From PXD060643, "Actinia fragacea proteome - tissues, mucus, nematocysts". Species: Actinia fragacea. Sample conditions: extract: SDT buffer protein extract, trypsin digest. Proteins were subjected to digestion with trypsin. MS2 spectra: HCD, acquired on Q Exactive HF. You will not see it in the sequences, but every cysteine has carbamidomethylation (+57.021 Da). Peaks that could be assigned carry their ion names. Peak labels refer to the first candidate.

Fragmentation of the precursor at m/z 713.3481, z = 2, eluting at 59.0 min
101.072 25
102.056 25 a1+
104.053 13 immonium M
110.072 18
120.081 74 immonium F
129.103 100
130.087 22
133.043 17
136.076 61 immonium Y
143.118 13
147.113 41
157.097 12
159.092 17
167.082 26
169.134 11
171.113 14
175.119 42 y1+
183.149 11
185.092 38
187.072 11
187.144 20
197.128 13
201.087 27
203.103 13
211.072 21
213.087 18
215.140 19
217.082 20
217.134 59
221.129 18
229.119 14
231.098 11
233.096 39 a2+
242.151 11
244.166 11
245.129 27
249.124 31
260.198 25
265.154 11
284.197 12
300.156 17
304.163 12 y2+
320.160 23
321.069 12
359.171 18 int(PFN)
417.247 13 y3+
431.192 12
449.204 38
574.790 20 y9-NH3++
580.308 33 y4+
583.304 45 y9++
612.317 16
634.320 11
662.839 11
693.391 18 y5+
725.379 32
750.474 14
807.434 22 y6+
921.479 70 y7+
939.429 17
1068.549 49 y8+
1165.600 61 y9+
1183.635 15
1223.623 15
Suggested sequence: EMPFNNLYLER
Confidence: high, 99%
Also possible: none
Mods: none
Molecular formula: C64H96N16O19S
Theoretical neutral mass: 1424.6758 Da
Backbone bonds with an ion: 9 of 10
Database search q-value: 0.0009
Source protein: NADH dehydrogenase [ubiquinone] 1 beta subcomplex subunit 8, mitochondrial-like (LOC116288201, A0A6P8HE19)
Neutral mass: 1424.682 Da
Order not shown by the fragments: E1-M2